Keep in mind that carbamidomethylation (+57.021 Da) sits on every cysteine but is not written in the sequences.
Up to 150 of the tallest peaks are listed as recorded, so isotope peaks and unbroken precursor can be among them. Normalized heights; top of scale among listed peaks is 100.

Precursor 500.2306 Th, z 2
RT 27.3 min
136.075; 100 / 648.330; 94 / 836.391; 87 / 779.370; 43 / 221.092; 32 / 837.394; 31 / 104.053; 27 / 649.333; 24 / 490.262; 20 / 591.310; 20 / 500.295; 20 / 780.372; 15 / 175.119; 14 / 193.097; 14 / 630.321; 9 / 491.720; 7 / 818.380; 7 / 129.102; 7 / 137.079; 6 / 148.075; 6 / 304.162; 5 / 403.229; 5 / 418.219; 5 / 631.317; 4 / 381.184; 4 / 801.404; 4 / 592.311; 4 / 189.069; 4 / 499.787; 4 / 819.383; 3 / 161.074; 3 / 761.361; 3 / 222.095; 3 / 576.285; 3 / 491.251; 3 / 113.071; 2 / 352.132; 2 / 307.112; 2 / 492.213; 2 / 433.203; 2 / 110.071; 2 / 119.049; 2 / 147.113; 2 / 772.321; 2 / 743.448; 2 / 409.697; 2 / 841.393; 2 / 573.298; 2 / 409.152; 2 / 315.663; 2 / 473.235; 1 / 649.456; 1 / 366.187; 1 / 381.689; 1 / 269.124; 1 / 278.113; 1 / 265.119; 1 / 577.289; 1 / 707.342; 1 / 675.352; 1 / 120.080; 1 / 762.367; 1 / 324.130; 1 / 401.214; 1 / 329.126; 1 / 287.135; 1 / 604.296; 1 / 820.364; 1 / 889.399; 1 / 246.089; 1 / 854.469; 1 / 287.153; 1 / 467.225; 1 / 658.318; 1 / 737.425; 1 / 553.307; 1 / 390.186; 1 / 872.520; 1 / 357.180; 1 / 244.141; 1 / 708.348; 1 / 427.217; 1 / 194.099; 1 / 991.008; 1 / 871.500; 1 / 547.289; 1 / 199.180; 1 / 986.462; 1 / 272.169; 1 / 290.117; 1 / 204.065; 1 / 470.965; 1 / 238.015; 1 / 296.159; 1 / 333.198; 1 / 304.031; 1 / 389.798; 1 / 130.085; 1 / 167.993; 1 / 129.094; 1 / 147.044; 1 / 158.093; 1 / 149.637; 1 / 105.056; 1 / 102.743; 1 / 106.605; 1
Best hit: YGMGTSVER
Conf.: 99%
Alternatives: none close
Precursor error: -2.5 ppm; Share of listed intensity explained: 83%; Backbone bonds with an ion: 8 of 8; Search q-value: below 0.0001; Protein: Pyruvate dehydrogenase E1 component subunit alpha, somatic form, mitochondrial (PDHA1, P08559)
Ions assigned:
mz,ion
175.12,y1+
304.16,y2+
403.23,y3+
490.26,y4+
591.31,y5+
296.16,y5++
648.33,y6+
779.37,y7+
390.19,y7++
836.39,y8+
221.09,b2+
352.13,b3+
409.15,b4+
158.09,y1-NH3+
287.14,y2-NH3+
473.24,y4-NH3+
573.30,y5-H2O+
287.15,y5-H2O++
630.32,y6-H2O+
315.66,y6-H2O++
761.36,y7-H2O+
381.18,y7-H2O++
818.38,y8-H2O+
409.70,y8-H2O++
193.10,a2+
491.72,precursor-NH3++
161.07,internal GM-CO
189.07,internal GM
246.09,internal GMG
290.12,internal MGT
104.05,imm. M
136.08,imm. Y
105.06,imm. M iso1
137.08,imm. Y iso1
194.10,a2+ iso1
222.10,b2+ iso1
381.69,y7-H2O++ iso1
592.31,y5+ iso1
649.33,y6+ iso1
762.37,y7-H2O+ iso1
780.37,y7+ iso1
819.38,y8-H2O+ iso1
837.39,y8+ iso1

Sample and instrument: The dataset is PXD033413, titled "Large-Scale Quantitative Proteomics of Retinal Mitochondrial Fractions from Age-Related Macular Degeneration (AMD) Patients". Organism(s): Homo sapiens. Recorded for this sample: material: retinal pigment epithelium, organelle-enriched fraction; clinical group: no AMD (Minnesota Grading System stage 1). Peptides were generated by digestion with trypsin. MS/MS acquired on Orbitrap Fusion Lumos.